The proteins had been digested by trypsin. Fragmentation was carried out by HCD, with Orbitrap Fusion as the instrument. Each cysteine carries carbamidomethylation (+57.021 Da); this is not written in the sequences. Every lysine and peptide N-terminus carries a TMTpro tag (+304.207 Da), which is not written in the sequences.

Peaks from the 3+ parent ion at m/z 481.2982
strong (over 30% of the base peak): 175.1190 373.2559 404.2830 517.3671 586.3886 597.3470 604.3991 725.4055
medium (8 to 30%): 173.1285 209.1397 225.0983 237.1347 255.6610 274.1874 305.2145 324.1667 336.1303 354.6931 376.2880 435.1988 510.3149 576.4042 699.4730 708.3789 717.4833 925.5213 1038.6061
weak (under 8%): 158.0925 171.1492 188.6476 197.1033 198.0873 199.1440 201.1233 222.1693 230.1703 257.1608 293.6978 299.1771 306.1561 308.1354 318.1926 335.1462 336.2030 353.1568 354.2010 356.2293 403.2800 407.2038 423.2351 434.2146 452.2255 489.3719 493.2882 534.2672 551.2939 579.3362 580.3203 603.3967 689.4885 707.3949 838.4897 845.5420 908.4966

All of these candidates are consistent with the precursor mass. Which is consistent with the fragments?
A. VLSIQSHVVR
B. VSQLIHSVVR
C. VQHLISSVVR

(A)
Per candidate, the matched b and y ions number 16 for A, 8 for B and 5 for C.

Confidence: confident, 99%
Explained peaks: y1 = 175.1190, y2 = 274.1874, y3 = 373.2559, y4 = 510.3149, y4++ = 255.6610, y5 = 597.3470, y5++ = 299.1771, y6 = 725.4055, y7 = 838.4897, y8 = 925.5213, y9 = 1038.6061, b1 = 404.2830, b2 = 517.3671, b3 = 604.3991, b4 = 717.4833, b5 = 845.5420, y1-NH3 = 158.0925, y2-NH3 = 257.1608, y3-NH3 = 356.2293, y4-NH3 = 493.2882, y5-H2O = 579.3362, y5-NH3 = 580.3203, y6-H2O = 707.3949, y6-NH3 = 708.3789, y6-H2O++ = 354.2010, y6-NH3++ = 354.6931, y8-NH3 = 908.4966, b3-H2O = 586.3886, b4-H2O = 699.4730, a1 = 376.2880, a2 = 489.3719, a3 = 576.4042, a4 = 689.4885, internal VV-CO = 171.1492, internal LS-CO = 173.1285, internal SH-CO = 197.1033, internal VV = 199.1440, internal LS = 201.1233, internal HV-CO = 209.1397, internal SH = 225.0983, internal HV = 237.1347, internal SHV-H2O = 306.1561, internal SHV = 324.1667, internal QSH-H2O = 335.1462, internal HVV = 336.2030, internal QSH = 353.1568, internal SHVV = 423.2351, internal QSHV = 452.2255, intact tag = 305.2145